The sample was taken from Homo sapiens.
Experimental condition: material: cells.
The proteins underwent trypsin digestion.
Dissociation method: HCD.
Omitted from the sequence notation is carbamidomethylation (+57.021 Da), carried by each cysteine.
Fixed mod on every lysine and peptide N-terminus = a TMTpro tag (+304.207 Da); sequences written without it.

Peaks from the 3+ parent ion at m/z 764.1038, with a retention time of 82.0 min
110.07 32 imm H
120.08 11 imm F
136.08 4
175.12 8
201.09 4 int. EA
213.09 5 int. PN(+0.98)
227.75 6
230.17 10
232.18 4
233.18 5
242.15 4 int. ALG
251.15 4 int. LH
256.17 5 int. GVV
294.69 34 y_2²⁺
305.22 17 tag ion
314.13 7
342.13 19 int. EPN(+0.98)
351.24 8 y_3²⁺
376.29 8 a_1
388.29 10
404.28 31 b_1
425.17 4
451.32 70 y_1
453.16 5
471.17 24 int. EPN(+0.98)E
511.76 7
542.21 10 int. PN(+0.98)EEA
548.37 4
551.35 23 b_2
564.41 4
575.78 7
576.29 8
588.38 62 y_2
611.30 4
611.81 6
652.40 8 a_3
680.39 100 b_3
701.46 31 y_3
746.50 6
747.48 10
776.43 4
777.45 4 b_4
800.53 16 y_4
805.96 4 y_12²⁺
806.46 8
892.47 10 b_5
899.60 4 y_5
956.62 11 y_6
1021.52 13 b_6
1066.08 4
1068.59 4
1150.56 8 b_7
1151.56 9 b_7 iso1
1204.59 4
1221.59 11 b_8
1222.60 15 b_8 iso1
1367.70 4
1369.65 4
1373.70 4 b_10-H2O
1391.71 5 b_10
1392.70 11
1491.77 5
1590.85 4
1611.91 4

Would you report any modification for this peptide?
Yes, this peptide has deamidation on N5.

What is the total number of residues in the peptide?
The peptide is 15 residues long.

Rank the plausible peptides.
VFEPN(+0.98)EEALGVVLHK
Conf.: near certain, 98%

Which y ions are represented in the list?
y1, y2, y3, y4, y5, y6 and y12.

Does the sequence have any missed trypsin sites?
No missed cleavages.

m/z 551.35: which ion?
The ion observed at m/z 551.35 is b_2. It represents the first 2 residues (VF), charge 1+.

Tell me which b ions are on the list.
b1, b2, b3, b4, b5, b6, b7, b8 and b10.